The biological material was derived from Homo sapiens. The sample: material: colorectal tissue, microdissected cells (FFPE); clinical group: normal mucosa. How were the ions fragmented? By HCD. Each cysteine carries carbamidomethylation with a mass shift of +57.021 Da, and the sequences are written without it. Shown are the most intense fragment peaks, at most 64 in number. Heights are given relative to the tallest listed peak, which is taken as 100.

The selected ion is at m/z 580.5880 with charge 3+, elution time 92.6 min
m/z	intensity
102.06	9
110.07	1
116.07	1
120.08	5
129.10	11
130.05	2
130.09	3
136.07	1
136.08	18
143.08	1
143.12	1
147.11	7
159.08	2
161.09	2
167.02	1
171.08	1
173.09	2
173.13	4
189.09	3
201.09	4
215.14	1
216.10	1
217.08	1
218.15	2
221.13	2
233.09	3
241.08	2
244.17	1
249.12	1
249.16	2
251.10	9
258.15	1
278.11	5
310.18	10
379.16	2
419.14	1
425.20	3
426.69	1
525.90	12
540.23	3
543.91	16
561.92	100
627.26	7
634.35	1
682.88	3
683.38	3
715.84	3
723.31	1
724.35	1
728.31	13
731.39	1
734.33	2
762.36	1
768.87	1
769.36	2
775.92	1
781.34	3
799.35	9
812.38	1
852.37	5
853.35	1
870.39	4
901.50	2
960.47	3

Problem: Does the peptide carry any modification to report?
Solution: Modifications to report: none.

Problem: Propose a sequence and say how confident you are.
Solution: YNTFGSAEAATSDDYK (near certain)

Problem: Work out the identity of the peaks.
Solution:
mz,ion
147.11,y1
310.18,y2
425.20,y3
540.23,y4
627.26,y5
728.31,y6
799.35,y7
870.39,y8
278.11,b2
379.16,b3
129.10,y1-H2O
130.09,y1-NH3
781.34,y7-H2O
852.37,y8-H2O
723.31,b7-H2O
216.10,internal GSA
419.14,internal TSDD
102.06,E immonium
120.08,F immonium
136.08,Y immonium